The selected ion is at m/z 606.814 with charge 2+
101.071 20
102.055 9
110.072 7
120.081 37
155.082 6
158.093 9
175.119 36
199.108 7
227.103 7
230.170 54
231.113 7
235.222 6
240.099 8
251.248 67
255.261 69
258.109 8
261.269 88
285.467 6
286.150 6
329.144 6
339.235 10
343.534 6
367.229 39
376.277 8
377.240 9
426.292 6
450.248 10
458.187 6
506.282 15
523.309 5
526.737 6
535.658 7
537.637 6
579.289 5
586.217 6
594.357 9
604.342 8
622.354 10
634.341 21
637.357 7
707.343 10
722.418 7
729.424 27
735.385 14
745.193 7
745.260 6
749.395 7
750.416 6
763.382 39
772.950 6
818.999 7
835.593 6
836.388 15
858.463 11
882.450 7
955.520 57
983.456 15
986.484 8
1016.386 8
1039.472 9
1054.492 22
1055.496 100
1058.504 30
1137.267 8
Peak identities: y1 +R (175.119) | y3 +FQ (450.248) | y4 +E (579.289) | y5 +Q (707.343) | y6 +E (836.388) | b1 +[+229.1629]-F (377.240) | b2 +E (506.282) | b3 +Q (634.341) | b4 +E (763.382) | y1-NH3 (158.093) | y2-NH3 (286.150) | a4 (735.385) | imm(Q) (101.071) | imm(E) (102.055) | imm(F) (120.081) | intact tag (230.170)
Candidate sequences:
1. [+229.1629]-FEQEFQR (firm, 98%)
PTMs: a TMT 6/10/11-plex tag on the N-terminus
Calculated mass: 1211.6138 Da
From protein: Afadin (MGAL_10B075849, A0A8B6HJJ4)
Organism: Mytilus galloprovincialis
Neutral mass: 1211.613 Da
Likely co-fragmented peptide: [+229.1629]-HPGTQLPEAQEIIR/3 at m/z 606.67, with b4 (622.354) | y6 (729.424) | y7 (858.463) | y8 (955.520)

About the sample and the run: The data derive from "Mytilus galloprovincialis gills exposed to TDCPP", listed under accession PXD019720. The sample is from Mytilus galloprovincialis. The protease used was trypsin. Tandem mass spectra were obtained on LTQ Orbitrap Elite.